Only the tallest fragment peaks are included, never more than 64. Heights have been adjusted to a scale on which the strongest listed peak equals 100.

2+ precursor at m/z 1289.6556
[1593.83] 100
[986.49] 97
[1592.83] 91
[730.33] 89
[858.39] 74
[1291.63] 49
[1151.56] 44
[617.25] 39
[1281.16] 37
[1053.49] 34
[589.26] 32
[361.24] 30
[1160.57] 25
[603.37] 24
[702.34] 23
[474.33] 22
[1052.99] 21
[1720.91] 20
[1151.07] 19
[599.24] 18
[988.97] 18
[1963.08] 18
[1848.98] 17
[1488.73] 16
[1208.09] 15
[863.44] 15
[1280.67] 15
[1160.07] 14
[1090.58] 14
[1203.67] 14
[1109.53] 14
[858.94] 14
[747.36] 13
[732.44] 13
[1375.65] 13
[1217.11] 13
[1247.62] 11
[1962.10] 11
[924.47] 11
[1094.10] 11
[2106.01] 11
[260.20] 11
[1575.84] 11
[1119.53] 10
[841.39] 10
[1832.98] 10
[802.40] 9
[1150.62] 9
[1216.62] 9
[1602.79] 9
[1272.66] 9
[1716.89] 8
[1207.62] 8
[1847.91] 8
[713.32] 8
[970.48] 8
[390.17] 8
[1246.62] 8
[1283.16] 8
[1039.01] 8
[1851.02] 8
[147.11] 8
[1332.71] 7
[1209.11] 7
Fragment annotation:
y1 +K: 147.11
y2 +L: 260.20
y3 +T: 361.24
y4 +L: 474.33
y5 +E: 603.37
y7 +ME: 863.44
y9 +NL: 1090.58
y10 +I: 1203.67
y11 +E: 1332.71
y13 +PY: 1592.83
y14 +K: 1720.91
y15 +Q: 1848.98
y19(2+): 1150.62
b5: 617.25
b6 +L: 730.33
b7 +Q: 858.39
b8 +K: 986.49
b10 +PY: 1246.62
b11 +E: 1375.65
b12 +I: 1488.73
b13 +N: 1602.79
b17(2+): 1052.99
b18(2+) +L: 1109.53
b19(2+) +T: 1160.07
b20(2+) +L: 1216.62
y20-17(2+): 1207.62
b5-18: 599.24
b6-17: 713.32
b19-18(2+): 1151.07
b19-17(2+): 1151.56
b20-17(2+): 1208.09
a5: 589.26
a6: 702.34
p-18(2+): 1280.67
p-17(2+): 1281.16
int PYE: 390.17
b17(2+)+i: 1053.49
b19(2+)+i: 1160.57
b10+i: 1247.62
y13+i: 1593.83
Interpretation: FMNSHLQKPYEINLMEELTLK (prob. 0.99)
Formula: C116H184N28O34S2
Theoretical neutral mass: 2577.2971 Da
Precursor mass error: -0.2 ppm
Protein match: Probable ATP-dependent RNA helicase DDX6 (DDX6, P26196)
Residues: 287-307
Organism: Homo sapiens

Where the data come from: Material from Homo sapiens was analysed. Peptides were generated by digestion with trypsin. Which fragmentation method? HCD.